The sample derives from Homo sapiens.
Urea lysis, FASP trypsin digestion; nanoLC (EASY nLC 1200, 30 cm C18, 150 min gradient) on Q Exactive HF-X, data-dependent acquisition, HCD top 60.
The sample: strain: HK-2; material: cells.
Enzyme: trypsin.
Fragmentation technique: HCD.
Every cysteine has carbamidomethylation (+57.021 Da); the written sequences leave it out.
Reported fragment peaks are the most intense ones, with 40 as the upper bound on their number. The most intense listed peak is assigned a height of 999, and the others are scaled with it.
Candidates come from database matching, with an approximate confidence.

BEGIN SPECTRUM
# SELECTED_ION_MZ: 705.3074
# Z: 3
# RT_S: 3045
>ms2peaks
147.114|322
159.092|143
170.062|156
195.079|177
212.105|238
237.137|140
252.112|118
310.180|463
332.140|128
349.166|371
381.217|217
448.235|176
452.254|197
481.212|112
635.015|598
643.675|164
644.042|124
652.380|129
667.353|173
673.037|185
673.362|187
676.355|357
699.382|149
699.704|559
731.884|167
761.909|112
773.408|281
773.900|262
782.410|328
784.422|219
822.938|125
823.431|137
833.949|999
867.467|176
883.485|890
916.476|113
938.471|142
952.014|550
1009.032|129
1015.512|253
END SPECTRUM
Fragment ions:
y1 +K	147.114
y4 +SSC	481.212
W immonium	159.092
Peptide candidates:
* WPFSMDCTGTEAHISSCK - about even
Measured neutral mass: 2112.900 Da